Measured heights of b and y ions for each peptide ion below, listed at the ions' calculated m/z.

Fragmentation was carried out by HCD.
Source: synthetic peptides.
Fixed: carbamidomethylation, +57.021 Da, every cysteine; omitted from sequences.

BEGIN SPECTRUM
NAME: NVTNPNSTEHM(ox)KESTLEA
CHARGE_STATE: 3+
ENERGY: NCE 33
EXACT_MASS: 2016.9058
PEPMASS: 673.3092
# Peak m/z	Relative intensity	Annotation
214.1186	100	b2
219.0975	14	y2
315.1663	26	b3
332.1816	11	y3
429.2092	4	b4
433.2293	4	y4
520.2613	4	y5
531.2502	2	y9²⁺
621.2644	6	b11²⁺
640.3049	5	b6
646.2953	5	y11²⁺
685.3119	2	b12²⁺
689.8114	4	y12²⁺
746.8328	5	y13²⁺
777.3989	11	y7
795.3593	95	y14²⁺
843.8730	6	b15²⁺
852.3807	14	y15²⁺
902.9045	43	y16²⁺
924.4343	10	y8
957.4272	9	b9
1061.4932	5	y9
1291.5835	4	y11
1378.6155	5	y12
END SPECTRUM

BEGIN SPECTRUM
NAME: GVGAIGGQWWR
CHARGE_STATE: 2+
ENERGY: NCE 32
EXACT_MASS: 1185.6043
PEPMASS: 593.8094
# Peak m/z	Relative intensity	Annotation
157.0972	10	b2
175.1190	6	y1
214.1186	23	b3
285.1557	27	b4
361.1983	5	y2
398.2398	4	b5
451.7352	5	y7²⁺
547.2776	6	y3
675.3362	3	y4
732.3576	17	y5
789.3791	100	y6
902.4631	41	y7
973.5002	4	y8
1030.5217	27	y9
END SPECTRUM

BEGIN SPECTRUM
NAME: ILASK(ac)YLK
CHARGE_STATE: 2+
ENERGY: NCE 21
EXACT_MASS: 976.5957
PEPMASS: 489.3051
# Peak m/z	Relative intensity	Annotation
147.1128	3	y1
227.1754	43	b2
298.2125	4	b3
376.2211	3	y6²⁺
423.2602	1	y3
432.7631	4	y7²⁺
593.3657	2	y4
680.3978	11	y5
751.4349	100	y6
831.4975	1	b7
864.5189	16	y7
END SPECTRUM

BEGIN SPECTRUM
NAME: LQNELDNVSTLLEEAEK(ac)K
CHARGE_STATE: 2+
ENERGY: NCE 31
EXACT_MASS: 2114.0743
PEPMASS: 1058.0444
# Peak m/z	Relative intensity	Annotation
147.1128	3	y1
242.1499	35	b2
317.2183	32	y2
356.1928	13	b3
446.2609	11	y3
485.2354	25	b4
517.2980	30	y4
598.3195	3	b5
646.3406	27	y5
713.3464	7	b6
775.3832	26	y6
888.4673	32	y7
926.4578	9	b8
1001.5513	19	y8
1102.5990	21	y9
1189.6311	100	y10
1288.6995	19	y11
1402.7424	19	y12
1517.7693	33	y13
1630.8534	18	y14
1759.8960	3	y15
1873.9390	6	y16
END SPECTRUM

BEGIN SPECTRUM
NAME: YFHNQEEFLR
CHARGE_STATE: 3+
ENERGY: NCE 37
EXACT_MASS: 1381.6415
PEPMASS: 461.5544
# Peak m/z	Relative intensity	Annotation
175.1190	100	y1
281.6241	4	b4²⁺
288.2030	62	y2
435.2714	91	y3
448.1979	33	b3
536.7621	11	y8²⁺
562.2408	18	b4
564.3140	79	y4
690.2994	11	b5
693.3566	27	y5
819.3420	6	b6
821.4152	8	y6
935.4581	39	y7
END SPECTRUM

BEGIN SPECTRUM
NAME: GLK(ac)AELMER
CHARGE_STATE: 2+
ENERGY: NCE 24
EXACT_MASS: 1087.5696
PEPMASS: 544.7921
# Peak m/z	Relative intensity	Annotation
171.1128	12	b2
175.1190	5	y1
304.1616	6	y2
341.2183	57	b3
412.2554	11	b4
435.2020	12	y3
459.7393	85	y7²⁺
516.2813	6	y8²⁺
541.2980	5	b5
548.2861	17	y4
654.3821	4	b6
677.3287	37	y5
748.3658	100	y6
785.4226	2	b7
914.4652	1	b8
918.4713	33	y7
END SPECTRUM

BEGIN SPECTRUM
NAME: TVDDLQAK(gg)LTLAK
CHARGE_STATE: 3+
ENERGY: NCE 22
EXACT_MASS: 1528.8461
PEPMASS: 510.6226
# Peak m/z	Relative intensity	Annotation
147.1128	3	y1
201.1234	28	b2
218.1499	3	y2
316.1503	2	b3
331.2340	2	y3
394.2554	2	y6²⁺
429.7740	5	y7²⁺
431.1772	1	b4
432.2816	5	y4
493.8033	3	y8²⁺
544.2613	1	b5
545.3657	6	y5
550.3453	7	y9²⁺
607.8588	4	y10²⁺
656.8590	5	b11²⁺
665.3723	100	y11²⁺
672.3199	1	b6
714.9065	10	y12²⁺
787.5036	4	y6
858.5407	7	y7
986.5993	2	y8
END SPECTRUM

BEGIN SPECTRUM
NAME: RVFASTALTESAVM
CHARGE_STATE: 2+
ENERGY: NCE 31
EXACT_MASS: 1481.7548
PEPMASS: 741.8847
# Peak m/z	Relative intensity	Annotation
150.0583	20	y1
249.1267	42	y2
256.1768	2	b2
367.2032	13	b7²⁺
403.2452	3	b3
407.1959	2	y4
423.7452	28	b8²⁺
474.2691	73	b9²⁺
538.7904	8	b10²⁺
561.3143	5	b5
582.3064	14	b11²⁺
617.8250	3	b12²⁺
662.3621	10	b6
733.3992	47	b7
846.4832	100	b8
947.5309	28	b9
1076.5735	20	b10
1163.6055	12	b11
1234.6426	73	b12
1333.7111	5	b13
END SPECTRUM

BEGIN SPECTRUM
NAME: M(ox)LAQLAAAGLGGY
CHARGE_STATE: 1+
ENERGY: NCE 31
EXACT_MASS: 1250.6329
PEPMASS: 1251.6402
# Peak m/z	Relative intensity	Annotation
182.0812	11	y1
261.1267	79	b2
296.1241	16	y3
332.1638	82	b3
409.2082	8	y4
460.2224	100	b4
466.2296	16	y5
537.2667	15	y6
573.3065	83	b5
608.3038	12	y7
644.3436	73	b6
679.3409	7	y8
715.3807	73	b7
786.4178	33	b8
843.4393	38	b9
956.5234	11	b10
END SPECTRUM

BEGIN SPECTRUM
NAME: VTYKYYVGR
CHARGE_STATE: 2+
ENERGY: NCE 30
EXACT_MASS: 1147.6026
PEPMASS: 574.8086
# Peak m/z	Relative intensity	Annotation
175.1190	4	y1
201.1234	39	b2
232.1404	3	y2
331.2088	6	y3
364.1867	9	b3
393.2189	13	y6²⁺
459.2420	2	b7²⁺
474.7505	51	y7²⁺
494.2722	11	y4
525.2744	33	y8²⁺
657.3355	11	y5
785.4304	100	y6
948.4938	93	y7
1049.5415	28	y8
END SPECTRUM

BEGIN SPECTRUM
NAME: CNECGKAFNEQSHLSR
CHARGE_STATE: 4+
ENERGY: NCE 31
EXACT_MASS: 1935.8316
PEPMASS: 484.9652
# Peak m/z	Relative intensity	Annotation
175.1190	17	y1
256.6506	29	y4²⁺
262.1510	29	y2
275.0808	24	b2
300.1666	13	y5²⁺
375.2350	51	y3
404.1234	18	b3
428.7172	22	y7²⁺
439.5617	13	y11³⁺
458.5689	41	y12³⁺
485.7387	71	y8²⁺
511.9124	71	y13³⁺
512.2939	33	y4
554.9266	43	y14³⁺
559.2729	68	y9²⁺
592.9409	39	y15³⁺
594.7914	100	y10²⁺
599.3260	77	y5
658.8389	14	y11²⁺
687.3497	33	y12²⁺
727.3846	37	y6
767.3650	20	y13²⁺
856.4272	20	y7
970.4701	7	y8
END SPECTRUM